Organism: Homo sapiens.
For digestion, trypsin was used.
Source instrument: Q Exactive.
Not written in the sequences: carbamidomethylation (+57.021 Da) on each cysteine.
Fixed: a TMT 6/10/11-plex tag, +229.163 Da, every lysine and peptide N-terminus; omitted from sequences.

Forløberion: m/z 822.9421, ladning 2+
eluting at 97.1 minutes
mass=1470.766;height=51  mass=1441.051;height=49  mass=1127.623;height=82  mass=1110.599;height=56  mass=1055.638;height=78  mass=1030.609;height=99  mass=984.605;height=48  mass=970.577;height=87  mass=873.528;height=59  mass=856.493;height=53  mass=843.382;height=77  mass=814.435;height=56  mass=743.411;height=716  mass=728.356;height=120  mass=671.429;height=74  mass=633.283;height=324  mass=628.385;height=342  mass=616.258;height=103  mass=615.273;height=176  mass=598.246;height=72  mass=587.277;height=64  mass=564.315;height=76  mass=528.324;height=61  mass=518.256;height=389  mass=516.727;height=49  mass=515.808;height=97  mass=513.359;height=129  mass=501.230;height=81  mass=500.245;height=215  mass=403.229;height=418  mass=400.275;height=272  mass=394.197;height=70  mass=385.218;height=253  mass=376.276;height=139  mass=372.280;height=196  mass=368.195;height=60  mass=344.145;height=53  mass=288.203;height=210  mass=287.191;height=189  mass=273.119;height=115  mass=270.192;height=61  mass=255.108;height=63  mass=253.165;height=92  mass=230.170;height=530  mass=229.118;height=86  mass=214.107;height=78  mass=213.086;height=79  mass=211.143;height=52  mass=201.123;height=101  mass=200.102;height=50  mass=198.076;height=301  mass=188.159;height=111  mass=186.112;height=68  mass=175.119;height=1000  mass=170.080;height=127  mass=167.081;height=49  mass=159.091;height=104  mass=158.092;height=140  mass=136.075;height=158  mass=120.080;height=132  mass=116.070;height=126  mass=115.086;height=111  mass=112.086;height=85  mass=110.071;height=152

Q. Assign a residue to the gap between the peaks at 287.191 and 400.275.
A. Difference 113.084, in line with leucine or isoleucine (L/I) (residue mass 113.084).

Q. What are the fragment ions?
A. y1 +R 175.119, y3 +LD 403.229, y4 +D 518.256, y5 +N(+0.98) 633.283, b1 +G 287.191, b2 +L 400.275, b3 +L 513.359, b4 +D 628.385, b5 +D 743.411, b6 +L 856.493, b8 +RN(+0.98) 1127.623, b8 2+ 564.315, b11 +DLD 1470.766, y1-NH3 158.092, y2-NH3 273.119, y3-H2O 385.218, y4-H2O 500.245, y4-NH3 501.230, y5-H2O 615.273, y5-NH3 616.258, b8-NH3 1110.599, a2 372.280, int. LD-CO 201.123, int. LD 229.118, int. LR 270.192, int. LDD 344.145, imm(R-NH3) 112.086, cleaved tag 230.170

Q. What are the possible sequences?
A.
* GLLDDLRN(+0.98)DLDR, probability 99%

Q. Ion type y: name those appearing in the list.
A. y1, y3, y4 and y5.